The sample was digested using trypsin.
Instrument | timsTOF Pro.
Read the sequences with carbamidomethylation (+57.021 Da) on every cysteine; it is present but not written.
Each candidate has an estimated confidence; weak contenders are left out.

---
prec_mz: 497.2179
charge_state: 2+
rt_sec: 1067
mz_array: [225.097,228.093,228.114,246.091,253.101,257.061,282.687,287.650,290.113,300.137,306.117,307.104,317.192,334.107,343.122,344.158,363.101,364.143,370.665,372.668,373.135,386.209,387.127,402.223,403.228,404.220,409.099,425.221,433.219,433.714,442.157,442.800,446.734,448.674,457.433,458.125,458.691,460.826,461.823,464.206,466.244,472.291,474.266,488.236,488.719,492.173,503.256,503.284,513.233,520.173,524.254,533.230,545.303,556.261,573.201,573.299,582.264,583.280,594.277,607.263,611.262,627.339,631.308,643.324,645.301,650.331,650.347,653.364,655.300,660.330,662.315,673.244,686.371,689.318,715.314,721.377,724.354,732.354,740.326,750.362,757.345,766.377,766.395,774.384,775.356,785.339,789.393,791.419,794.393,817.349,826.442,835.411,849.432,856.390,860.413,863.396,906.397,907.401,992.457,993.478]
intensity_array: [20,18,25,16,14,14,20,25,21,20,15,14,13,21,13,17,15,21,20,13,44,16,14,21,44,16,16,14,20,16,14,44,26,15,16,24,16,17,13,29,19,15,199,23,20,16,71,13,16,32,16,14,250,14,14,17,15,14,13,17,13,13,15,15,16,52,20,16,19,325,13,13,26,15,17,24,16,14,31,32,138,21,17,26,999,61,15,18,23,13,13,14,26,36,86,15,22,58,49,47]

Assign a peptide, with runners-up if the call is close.
#1 SMDDAALDR - secure

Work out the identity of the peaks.
b3 = 334.107 | int(DDAA) = 373.135 | y3 = 403.228 | y4 = 474.266 | a5 = 492.173 | b5 = 520.173 | y5 = 545.303 | b6-18 = 573.201 | y6 = 660.330 | y7-18 = 757.345 | y7 = 775.356 | y8 = 906.397

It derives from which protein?
Nucleoside/nucleotide kinase (CCNA_03004, A0A0H3CC04), residues 254 to 262.

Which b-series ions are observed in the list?
b3 and b5.